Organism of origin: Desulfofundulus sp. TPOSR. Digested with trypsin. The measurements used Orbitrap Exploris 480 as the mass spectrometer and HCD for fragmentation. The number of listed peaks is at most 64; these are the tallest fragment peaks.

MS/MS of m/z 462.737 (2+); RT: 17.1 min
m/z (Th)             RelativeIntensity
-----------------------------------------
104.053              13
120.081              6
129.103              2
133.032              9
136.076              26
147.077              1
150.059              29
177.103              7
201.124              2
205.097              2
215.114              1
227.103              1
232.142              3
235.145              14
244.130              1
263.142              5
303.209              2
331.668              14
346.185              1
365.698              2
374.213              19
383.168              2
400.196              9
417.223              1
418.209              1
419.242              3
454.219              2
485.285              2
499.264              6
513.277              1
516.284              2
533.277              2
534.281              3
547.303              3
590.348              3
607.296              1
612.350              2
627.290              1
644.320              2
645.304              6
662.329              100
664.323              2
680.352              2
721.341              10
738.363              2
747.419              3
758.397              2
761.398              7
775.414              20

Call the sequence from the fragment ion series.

With m/z 462.737 and charge 2+, the precursor has a neutral mass of 923.459 Da.

The b series is read from the N-terminus and starts from a proton (1.007):
b2 263.142: +262.135 = a gap that fits V + Y (order open)
b3 419.242: +156.100 = R
b4 547.303: +128.061 = Q
b5 662.329: +115.026 = D
b6 775.414: +113.085 = L/I
Remainder from the last b ion to MH+ minus water: 131.04 = M

What the steps support is <gap 262.135>RQDLM; they leave the rest open. Any L could be I.

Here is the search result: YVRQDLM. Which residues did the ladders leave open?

262.135: YV, 262.132 by calculation
Calculated mass 923.453 Da; observed 923.459 Da.

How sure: 98%
Identified fragments:
104.053,imm M
136.076,imm Y
150.059,y1+
235.145,a2+
263.142,b2+
331.668,b5++
400.196,int. RQD
419.242,b3+
454.219,precursor-NH3++
499.264,int. VRQD
513.277,int. RQDL
547.303,b4+
644.320,b5-H2O+
645.304,b5-NH3+
662.329,b5+
747.419,a6+
761.398,y6+
775.414,b6+